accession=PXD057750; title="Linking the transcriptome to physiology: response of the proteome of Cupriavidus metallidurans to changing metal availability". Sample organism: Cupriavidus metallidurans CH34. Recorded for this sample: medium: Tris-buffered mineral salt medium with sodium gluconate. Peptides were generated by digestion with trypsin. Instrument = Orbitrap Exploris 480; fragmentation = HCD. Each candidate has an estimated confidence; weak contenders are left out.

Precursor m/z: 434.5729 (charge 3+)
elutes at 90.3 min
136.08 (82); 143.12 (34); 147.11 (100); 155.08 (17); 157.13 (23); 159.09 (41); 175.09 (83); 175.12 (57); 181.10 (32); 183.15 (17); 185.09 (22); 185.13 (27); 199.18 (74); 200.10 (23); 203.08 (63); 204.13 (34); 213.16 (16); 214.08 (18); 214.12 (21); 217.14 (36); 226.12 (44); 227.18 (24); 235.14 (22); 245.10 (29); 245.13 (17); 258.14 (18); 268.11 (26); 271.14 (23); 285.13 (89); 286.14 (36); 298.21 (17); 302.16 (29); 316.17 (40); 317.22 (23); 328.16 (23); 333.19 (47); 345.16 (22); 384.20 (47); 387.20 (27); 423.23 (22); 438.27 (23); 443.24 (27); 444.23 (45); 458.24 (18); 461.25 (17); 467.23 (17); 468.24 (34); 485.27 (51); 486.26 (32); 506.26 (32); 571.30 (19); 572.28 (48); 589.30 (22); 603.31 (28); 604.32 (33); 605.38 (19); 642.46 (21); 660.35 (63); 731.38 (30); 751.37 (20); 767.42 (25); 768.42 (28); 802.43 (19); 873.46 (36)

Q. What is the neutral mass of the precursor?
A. 1300.697 Da, which is the difference m/z − 1.00728 multiplied by 3.

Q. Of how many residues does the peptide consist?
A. 12 residues long.

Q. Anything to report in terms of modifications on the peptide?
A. No, none.

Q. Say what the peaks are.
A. 147.11 [y1]; 159.09 [immonium W]; 175.09 [a2]; 203.08 [b2]; 214.12 [internal AAA]; 298.21 [internal LIA]; 316.17 [b3]; 328.16 [internal AQQ]; 333.19 [y2]; 443.24 [y3-H2O]; 444.23 [y3-NH3]; 461.25 [y3]; 571.30 [y4-H2O]; 572.28 [y4-NH3]; 589.30 [y4]; 660.35 [y5]; 731.38 [y6]; 802.43 [y7]; 873.46 [y8]

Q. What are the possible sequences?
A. AMLIAAAAQQWK (very strong, 99%)

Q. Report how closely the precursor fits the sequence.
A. Calculated m/z 434.5727 implies an error of +0.5 ppm.

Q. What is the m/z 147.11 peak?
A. For m/z 147.11, the assignment is y1: the last residue (K), charge 1+.

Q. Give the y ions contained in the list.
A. y1, y2, y3, y4, y5, y6, y7 and y8.

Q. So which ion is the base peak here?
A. m/z 147.11 is identified as y1, representing the last residue (K), charge 1+.